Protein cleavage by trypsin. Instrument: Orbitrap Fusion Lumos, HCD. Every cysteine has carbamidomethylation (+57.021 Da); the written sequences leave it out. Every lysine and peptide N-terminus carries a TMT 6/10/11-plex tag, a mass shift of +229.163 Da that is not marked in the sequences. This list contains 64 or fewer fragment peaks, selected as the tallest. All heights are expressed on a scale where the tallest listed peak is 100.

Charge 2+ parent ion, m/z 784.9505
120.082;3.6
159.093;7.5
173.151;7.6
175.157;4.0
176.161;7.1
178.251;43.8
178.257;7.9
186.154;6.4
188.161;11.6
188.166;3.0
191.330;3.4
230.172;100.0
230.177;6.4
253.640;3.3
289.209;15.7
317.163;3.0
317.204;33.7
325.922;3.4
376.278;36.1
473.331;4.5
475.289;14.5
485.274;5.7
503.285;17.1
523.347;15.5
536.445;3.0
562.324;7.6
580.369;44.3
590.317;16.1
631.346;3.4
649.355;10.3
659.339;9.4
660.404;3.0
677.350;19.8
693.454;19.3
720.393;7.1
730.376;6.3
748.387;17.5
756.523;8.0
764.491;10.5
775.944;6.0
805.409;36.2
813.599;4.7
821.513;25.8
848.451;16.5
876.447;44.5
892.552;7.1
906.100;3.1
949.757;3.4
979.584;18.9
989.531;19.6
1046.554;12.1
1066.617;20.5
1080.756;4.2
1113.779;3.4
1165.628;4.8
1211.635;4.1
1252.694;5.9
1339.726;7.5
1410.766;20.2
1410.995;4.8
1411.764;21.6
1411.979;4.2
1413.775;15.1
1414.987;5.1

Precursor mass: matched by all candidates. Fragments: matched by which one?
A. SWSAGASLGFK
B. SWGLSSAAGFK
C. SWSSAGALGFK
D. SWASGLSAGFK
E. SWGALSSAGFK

C, sequence SWSSAGALGFK. Ion matches (b and y): 13 for A, 9 for B, 19 for C, 9 for D and 10 for E.

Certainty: 0.99
Annotated peaks: 120.082: Imm-F | 159.093: Imm-W | 230.172: whole tag | 289.209: a1 | 317.204: b1 | 376.278: y1 | 475.289: a2 | 485.274: b2-H2O | 503.285: b2 | 523.347: y2 | 562.324: a3 | 580.369: y3 | 590.317: b3 | 649.355: a4 | 659.339: b4-H2O | 677.350: b4 | 693.454: y4 | 720.393: a5 | 730.376: b5-H2O | 748.387: b5 | 764.491: y5 | 775.944: precursor-H2O^2 | 805.409: b6 | 821.513: y6 | 848.451: a7 | 876.447: b7 | 892.552: y7 | 979.584: y8 | 989.531: b8 | 1046.554: b9 | 1066.617: y9 | 1252.694: y10